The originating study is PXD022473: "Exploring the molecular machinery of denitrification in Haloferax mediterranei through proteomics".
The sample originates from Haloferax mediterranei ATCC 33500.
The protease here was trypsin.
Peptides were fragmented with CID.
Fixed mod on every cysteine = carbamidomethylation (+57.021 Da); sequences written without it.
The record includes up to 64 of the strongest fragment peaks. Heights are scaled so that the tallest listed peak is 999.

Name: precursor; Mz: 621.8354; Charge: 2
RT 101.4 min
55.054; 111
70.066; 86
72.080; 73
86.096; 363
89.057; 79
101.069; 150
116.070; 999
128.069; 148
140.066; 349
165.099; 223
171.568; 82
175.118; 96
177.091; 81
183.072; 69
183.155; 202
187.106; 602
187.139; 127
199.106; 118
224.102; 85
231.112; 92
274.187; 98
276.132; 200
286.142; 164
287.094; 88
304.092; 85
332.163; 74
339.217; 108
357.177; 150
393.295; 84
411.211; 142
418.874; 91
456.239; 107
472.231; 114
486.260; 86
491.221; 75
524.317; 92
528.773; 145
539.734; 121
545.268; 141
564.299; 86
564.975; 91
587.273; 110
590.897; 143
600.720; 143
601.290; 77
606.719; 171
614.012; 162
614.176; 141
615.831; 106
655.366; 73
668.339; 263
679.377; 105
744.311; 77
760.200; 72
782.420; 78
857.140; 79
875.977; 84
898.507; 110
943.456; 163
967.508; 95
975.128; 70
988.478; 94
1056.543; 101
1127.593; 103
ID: FQPIWVGDLAP
Certainty: very likely
Modified residues: none | Monoisotopic mass: 1241.6445 Da | Precursor mass error: +9.5 ppm | Matched intensity: 37% | Bond coverage: 6 of 10 | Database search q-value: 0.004 | From protein: Complex I NDUFA9 subunit family protein (HFX_2262, I3R6U0) | Species: Haloferax mediterranei | Neutral mass: 1241.656 Da | Peptide ends: one end was not made by the enzyme
What each peak is: imm(P) (70.066); imm(V) (72.080); imm(L/I) (86.096); imm(Q) (101.069); y1 (116.070); y2 (187.106); b2 (276.132); y5 (472.231); b4 (486.260); internal-PIWVGD (668.339); b8 (943.456); y9 (967.508); b9 (1056.543); b10 (1127.593)